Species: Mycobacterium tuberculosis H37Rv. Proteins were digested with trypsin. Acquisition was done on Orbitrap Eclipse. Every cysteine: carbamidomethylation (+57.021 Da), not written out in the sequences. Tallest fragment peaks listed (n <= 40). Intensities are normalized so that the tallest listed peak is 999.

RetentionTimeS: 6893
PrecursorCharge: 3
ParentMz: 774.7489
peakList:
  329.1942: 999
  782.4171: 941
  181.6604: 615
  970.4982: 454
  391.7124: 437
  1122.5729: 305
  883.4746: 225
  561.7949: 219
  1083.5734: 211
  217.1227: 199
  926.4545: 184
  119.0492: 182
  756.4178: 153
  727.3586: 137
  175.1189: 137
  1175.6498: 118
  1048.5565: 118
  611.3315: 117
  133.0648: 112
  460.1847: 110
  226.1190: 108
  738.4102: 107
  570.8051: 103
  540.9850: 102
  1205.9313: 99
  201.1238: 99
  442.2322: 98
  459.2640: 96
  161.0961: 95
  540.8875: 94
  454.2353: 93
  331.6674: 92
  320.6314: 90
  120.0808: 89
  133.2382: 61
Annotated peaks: 175.12 [y1], 201.12 [internal TV], 226.12 [internal PQ], 329.19 [y3], 391.71 [y7++], 442.23 [y8++], 727.36 [b7], 782.42 [y7], 883.47 [y8], 926.45 [b9], 970.50 [y9], 1083.57 [y10], 1122.57 [b11-H2O]
ID: ADLGQLEQALTVLSTPQLDPGR
Match confidence: good
Modified residues: none
Molecular formula: C100H168N28O35
Calculated monoisotopic mass: 2321.2227 Da
Precursor error: +0.9 ppm
Explained intensity: 59%
Bonds covered: 8 of 21
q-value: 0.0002
From protein: Tetratrico peptide repeat group 5 domain-containing protein (Rv1691, O33193)
Protein positions: 173-194
Order taken from the database: A1-E7, Q8-A9, L10-V12, P16-D19, P20-G21